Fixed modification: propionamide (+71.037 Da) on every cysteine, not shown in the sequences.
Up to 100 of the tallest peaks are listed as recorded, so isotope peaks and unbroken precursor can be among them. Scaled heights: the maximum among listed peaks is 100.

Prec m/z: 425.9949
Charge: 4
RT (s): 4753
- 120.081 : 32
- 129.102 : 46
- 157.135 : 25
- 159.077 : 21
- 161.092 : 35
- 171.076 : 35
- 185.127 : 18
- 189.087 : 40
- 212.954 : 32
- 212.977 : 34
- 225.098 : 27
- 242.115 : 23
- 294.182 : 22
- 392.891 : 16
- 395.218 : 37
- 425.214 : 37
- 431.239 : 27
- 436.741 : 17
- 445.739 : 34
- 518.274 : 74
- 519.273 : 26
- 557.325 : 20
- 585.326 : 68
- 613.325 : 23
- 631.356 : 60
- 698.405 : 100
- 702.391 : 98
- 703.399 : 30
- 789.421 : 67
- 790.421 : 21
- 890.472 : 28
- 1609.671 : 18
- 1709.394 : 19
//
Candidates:
  LKVDELITSAISHFK	99%
Modifications: none
Chemical formula: C78H129N19O23
Calculated mass: 1699.9509 Da
Precursor mass error: -0.2 ppm
Intensity explained: 83%
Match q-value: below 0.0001
Protein's organism: Bos taurus
Neutral mass: 1699.950 Da
Ions assigned: 120.081 = immonium F; 129.102 = y1-H2O; 157.135 = internal-AI-CO; 159.077 = internal-SA; 161.092 = internal-TS-CO; 171.076 = internal-TS-H2O; 185.127 = internal-AI; 189.087 = internal-TS; 225.098 = internal-SH; 294.182 = y2; 395.218 = y7^2; 431.239 = y3; 436.741 = y8-H2O^2; 445.739 = y8^2; 518.274 = y4; 519.273 = y4 13C; 557.325 = a5; 585.326 = b5; 631.356 = y5; 698.405 = b6; 702.391 = y6; 703.399 = y6 13C; 789.421 = y7; 790.421 = y7 13C; 890.472 = y8

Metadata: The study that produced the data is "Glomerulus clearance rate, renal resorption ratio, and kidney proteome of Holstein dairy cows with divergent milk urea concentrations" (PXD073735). organism=Bos taurus. Experimental condition: strain: German Holstein; material: kidney cortex and medulla; medium: total mixed ration, 15% crude protein. Cleaved with trypsin. Acquired on Q Exactive HF.